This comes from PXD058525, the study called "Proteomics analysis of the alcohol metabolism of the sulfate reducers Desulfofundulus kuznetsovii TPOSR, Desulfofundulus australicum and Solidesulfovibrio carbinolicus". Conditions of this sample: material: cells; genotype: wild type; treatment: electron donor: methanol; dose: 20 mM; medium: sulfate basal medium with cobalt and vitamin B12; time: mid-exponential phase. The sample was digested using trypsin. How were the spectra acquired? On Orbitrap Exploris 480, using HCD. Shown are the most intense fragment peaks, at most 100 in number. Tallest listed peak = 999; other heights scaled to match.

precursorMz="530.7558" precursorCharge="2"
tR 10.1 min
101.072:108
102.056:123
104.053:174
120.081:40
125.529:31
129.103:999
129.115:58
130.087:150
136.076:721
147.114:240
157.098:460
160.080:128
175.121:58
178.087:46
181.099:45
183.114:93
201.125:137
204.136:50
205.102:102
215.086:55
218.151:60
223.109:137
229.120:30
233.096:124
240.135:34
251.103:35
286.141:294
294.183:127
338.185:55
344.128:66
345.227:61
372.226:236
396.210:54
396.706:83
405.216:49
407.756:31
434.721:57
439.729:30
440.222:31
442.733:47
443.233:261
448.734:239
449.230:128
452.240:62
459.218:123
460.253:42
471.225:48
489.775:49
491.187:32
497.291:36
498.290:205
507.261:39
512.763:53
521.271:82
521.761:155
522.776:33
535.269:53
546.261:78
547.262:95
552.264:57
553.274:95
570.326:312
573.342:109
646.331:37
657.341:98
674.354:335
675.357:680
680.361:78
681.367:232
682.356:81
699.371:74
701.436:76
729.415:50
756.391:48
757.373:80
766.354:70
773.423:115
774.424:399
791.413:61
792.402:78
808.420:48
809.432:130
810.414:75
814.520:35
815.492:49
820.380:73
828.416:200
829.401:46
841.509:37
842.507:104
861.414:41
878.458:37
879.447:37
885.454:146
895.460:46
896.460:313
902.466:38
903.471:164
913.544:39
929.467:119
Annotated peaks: immonium E = 102.06, immonium M = 104.05, y1-18 = 129.10, y1-17 = 130.09, y1 = 147.11, y2 = 204.14, a2 = 205.10, b2-18 = 215.09, b2 = 233.10, b3-18 = 344.13, y4 = 372.23, b4 = 491.19, y6 = 570.33, y7-18 = 681.37, y7 = 699.37, y8-18 = 810.41, y8 = 828.42, y9 = 929.47
Peptide call: MTEEPTPAGK (99%)
Mods: none; Error: +6.0 ppm; Explained intensity: 28%; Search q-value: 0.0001; Neutral mass: 1059.497 Da
Apparently also in the isolation window: YSQKEEFK, 2+, precursor 529.76. Ions: b2 = 251.10, y2 = 294.18, b4 = 507.26, y5 = 680.36, y6 = 808.42, y7 = 895.46